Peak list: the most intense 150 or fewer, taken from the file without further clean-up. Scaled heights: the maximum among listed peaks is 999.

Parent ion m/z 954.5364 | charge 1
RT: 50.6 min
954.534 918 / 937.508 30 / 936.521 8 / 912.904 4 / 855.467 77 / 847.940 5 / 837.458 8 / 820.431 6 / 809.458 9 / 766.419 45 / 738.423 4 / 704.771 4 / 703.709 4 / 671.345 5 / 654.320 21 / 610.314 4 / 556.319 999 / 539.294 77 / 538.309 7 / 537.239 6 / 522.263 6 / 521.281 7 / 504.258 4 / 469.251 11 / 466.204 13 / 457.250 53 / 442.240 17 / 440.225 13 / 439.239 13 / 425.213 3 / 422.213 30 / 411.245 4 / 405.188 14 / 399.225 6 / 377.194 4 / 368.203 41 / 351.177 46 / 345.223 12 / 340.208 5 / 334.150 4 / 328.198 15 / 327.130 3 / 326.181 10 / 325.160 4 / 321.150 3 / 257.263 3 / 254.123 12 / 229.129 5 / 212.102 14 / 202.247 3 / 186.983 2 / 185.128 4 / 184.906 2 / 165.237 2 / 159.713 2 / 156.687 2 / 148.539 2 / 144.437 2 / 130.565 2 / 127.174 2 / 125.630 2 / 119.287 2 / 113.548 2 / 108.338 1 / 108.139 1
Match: LAVDPNRAV (90%)
Modifications: none; Calculated monoisotopic mass: 953.5294 Da; Bond coverage: 6 of 8; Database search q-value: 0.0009; Observed mass: 953.529 Da; Order not shown by the fragments: L1-A2, P5-N6
Peak identities: 185.128 [b2] | 212.102 [internal PN] | 327.130 [internal DPN] | 345.223 [y3] | 368.203 [internal PNR] | 399.225 [b4] | 439.239 [internal PNRA] | 442.240 [y4-NH3] | 539.294 [y5-NH3] | 556.319 [y5] | 610.314 [b6] | 654.320 [y6-NH3] | 671.345 [y6] | 738.423 [a7] | 766.419 [b7] | 809.458 [a8] | 820.431 [b8-NH3] | 837.458 [b8] | 936.521 [precursor-H2O] | 937.508 [precursor-NH3] | 954.534 [precursor]

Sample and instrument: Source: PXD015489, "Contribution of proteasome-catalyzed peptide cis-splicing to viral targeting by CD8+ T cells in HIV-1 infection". Sample origin: Homo sapiens. Sample conditions: strain: CD4.221 HLA-C*03:03 transfectant; material: B cell line cells; treatment: HIV-1 NL4-3 infection; extract: HLA class I-bound peptides (W6/32 immunoprecipitation). The peptides went into the measurement without being digested by a protease. Instrument for these spectra: Orbitrap Fusion Lumos.